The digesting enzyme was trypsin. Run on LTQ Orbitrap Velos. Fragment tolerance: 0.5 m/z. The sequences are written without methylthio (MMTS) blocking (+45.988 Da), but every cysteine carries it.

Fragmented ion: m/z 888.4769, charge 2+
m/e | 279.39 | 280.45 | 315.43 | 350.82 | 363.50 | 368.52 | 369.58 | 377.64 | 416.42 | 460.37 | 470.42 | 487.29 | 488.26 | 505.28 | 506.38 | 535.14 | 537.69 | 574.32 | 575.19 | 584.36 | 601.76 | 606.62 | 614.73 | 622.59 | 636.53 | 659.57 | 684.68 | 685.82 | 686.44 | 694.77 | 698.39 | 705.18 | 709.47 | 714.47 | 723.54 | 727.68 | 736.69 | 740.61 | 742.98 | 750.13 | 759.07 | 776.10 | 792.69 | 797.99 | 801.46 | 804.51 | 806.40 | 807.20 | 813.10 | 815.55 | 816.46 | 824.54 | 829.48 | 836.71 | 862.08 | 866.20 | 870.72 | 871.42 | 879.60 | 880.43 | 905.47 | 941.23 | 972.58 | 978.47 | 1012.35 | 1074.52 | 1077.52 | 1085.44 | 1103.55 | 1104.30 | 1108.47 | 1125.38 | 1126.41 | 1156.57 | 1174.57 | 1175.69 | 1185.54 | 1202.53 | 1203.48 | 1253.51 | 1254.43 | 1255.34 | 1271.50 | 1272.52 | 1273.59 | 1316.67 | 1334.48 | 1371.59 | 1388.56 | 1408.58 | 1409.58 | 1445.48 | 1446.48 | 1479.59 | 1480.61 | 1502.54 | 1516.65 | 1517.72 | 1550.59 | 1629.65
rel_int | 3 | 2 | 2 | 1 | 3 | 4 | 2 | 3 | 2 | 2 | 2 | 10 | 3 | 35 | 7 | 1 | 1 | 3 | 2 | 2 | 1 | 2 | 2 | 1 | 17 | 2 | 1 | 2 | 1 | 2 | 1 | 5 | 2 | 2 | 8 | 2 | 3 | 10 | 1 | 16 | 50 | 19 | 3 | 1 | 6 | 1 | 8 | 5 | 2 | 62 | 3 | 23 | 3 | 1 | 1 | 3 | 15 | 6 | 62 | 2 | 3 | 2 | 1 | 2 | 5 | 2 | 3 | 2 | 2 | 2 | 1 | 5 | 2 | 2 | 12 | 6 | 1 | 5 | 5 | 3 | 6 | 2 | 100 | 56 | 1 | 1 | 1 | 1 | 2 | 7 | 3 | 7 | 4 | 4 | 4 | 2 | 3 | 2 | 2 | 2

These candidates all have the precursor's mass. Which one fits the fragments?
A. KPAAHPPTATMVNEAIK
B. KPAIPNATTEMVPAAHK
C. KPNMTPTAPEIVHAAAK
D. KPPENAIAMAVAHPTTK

Choice A (KPAAHPPTATMVNEAIK). Tally of matched b and y ions: 30 for A, 9 for B, 6 for C and 8 for D.

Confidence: 99%
Annotation:
- y4, 460.37
- b5-H2O, 487.29
- b5, 505.28
- b5 M+1, 506.38
- b6-H2O, 584.36
- y12++, 636.53
- y14++, 740.61
- b15++, 759.07
- y15++, 776.10
- b16-H2O++, 806.40
- b16++ or y16-H2O++, 815.55
- y16++, 824.54
- b9, 871.42
- precursor-H2O++, 879.60
- y8, 905.47
- y10, 1077.52
- b11, 1103.55
- y11, 1174.57
- y11 M+1, 1175.69
- b12, 1202.53
- y12-H2O, 1253.51
- y12-NH3, 1254.43
- y12-NH3 M+1, 1255.34
- y12, 1271.50
- y12 M+1, 1272.52
- y13, 1408.58
- y13 M+1, 1409.58
- b14, 1445.48
- b14 M+1, 1446.48
- y14, 1479.59
- y14 M+1, 1480.61
- b15, 1516.65
- b15 M+1, 1517.72